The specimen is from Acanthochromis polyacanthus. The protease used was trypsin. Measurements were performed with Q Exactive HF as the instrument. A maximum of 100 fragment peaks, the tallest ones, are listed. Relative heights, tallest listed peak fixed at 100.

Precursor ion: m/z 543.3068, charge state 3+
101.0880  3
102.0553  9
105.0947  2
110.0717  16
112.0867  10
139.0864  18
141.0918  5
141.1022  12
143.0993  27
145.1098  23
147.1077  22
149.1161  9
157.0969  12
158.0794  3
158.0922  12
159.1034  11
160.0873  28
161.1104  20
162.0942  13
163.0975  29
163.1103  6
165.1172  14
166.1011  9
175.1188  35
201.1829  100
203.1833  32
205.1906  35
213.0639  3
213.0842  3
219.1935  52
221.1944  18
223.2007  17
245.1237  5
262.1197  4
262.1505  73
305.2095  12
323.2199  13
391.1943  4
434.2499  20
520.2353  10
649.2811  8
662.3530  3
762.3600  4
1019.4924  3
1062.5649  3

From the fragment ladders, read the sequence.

A precursor at m/z 543.3068 with charge 3+ means a neutral mass of 1626.899 Da.

y series | from C-terminus | start H2O + H+ (19.018):
y1 175.1188: +156.1010 = R
y2 262.1505: +87.0317 = S
y3 391.1943: +129.0438 = E
y4 520.2353: +129.0410 = E
y5 649.2811: +129.0458 = E
y6 762.3600: +113.0789 = L/I
Difference between MH+ and the last y ion: 865.55 = a mass that would fit E + K(+304.21), after taking off the terminal +304.21

Putting the steps together: [865.55 Da]LEEESR. This is not a full sequence. Each L may be isoleucine.

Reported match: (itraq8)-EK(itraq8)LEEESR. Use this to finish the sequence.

The gap of 865.55 is (itraq8)-EK(itraq8), calculated 865.548.
Peptide mass: 1626.904 Da (calculated).

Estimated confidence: 99%
Assigned peaks: imm E 102.0553; imm R-NH3 112.0867; y_1-NH3+ 158.0922; y_1+ 175.1188; y_2-NH3+ 245.1237; y_2+ 262.1505; intact tag 305.2095; y_3+ 391.1943; b_1+ 434.2499; y_4+ 520.2353; y_5+ 649.2811; y_6+ 762.3600